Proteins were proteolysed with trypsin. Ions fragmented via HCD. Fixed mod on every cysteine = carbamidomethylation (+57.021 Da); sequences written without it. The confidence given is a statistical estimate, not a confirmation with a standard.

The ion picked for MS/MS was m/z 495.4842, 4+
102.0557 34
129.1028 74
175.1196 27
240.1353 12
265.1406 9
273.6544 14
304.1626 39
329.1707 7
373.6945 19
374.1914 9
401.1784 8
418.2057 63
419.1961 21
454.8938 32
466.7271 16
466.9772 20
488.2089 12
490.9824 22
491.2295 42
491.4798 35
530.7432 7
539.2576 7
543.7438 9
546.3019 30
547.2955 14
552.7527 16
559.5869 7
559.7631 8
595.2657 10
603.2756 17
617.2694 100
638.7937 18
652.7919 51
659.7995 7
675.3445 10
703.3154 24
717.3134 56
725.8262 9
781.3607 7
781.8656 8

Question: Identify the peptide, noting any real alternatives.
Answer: DRSEEERTTEAEKNER, confident

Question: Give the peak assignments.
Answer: imm E 102.0557, y(1) 175.1196, y(4)-NH3(2+) 265.1406, y(4)(2+) 273.6544, y(2) 304.1626, y(5)-H2O(2+) 329.1707, y(6)(2+) 373.6945, y(3)-NH3 401.1784, y(3) 418.2057, y(11)(3+) 454.8938, y(15)(4+) 466.7271, y(15)(4+) isotope 466.9772, b(4) 488.2089, parent-H2O(4+) 490.9824, parent-NH3(4+) 491.2295, parent-NH3(4+) isotope 491.4798, b(9)-H2O(2+) 543.7438, y(4) 546.3019, b(9)(2+) 552.7527, b(10)(2+) 617.2694, b(11)(2+) 652.7919, y(5) 675.3445, b(12)(2+) 717.3134, b(13)(2+) 781.3607, b(13)(2+) isotope 781.8656